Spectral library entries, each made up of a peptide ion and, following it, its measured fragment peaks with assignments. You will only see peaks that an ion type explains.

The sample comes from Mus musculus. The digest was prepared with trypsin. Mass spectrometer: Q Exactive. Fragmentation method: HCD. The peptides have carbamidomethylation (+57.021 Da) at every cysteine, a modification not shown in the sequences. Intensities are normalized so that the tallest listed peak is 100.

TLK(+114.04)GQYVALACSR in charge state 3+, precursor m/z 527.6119
136.076  65 Y immonium,
157.133  5 internal-AL-CO,
171.113  6 internal-VA,
175.119  27 y1,
185.129  4 internal-AL,
186.087  5 internal-GQ,
187.143  32 a2,
197.127  4 b2-H2O,
215.139  7 b2,
403.212  5 b6^2,
422.181  15 y3,
428.227  4 internal-K(+114.04)GQ,
493.219  46 y4,
591.287  14 internal-K(+114.04)GQY,
606.303  34 y5,
677.339  100 y6,
776.406  13 y7,
805.415  24 b6
Confidence in the match: 0.99

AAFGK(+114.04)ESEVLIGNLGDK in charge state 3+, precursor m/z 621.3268
129.102  47 y1-H2O,
130.086  17 y1-NH3,
143.081  8 b2,
147.112  17 y1,
185.165  5 internal-VL-CO,
199.180  17 internal-LI-CO,
213.158  6 internal-VL,
227.176  5 internal-LI,
319.159  8 y3,
358.701  5 y7^2,
432.244  8 y4,
447.230  5 internal-FGK(+114.04),
546.292  5 y5,
586.283  5 y6-NH3,
603.307  100 y6,
716.392  69 y7,
718.354  10 b6,
829.476  34 y8,
934.422  17 b8,
1033.490  27 b9,
1144.617  8 y11,
1146.577  9 b10
Confidence in the match: 0.99

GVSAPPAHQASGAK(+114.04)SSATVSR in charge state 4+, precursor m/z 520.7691
157.097  36 b2,
159.077  15 internal-SA,
169.097  3 internal-AP,
175.119  7 y1,
226.118  32 b3-H2O,
244.128  14 b3,
262.151  11 y2,
297.156  13 b4-H2O,
361.218  7 y3,
403.207  9 internal-PPAH,
458.237  3 internal-SGAK(+114.04),
462.267  27 y4,
475.258  18 y8^2,
501.763  8 y9-H2O^2,
510.773  6 y9^2,
533.306  33 y5,
556.948  3 y16^3,
582.799  3 y11^2,
589.302  33 y17^3,
602.314  8 y6-H2O,
620.335  52 y6,
707.368  100 y7,
750.882  8 y14^2,
751.382  8 y14^2 M+1,
786.398  2 y15^2,
826.418  8 y16-NH3^2,
874.940  3 y17-NH3^2,
883.454  32 y17^2,
949.505  12 y8,
962.482  3 y19^2,
1077.558  4 y10,
1164.599  8 y11,
1235.635  4 y12,
1363.674  3 y13
Confidence in the match: 0.99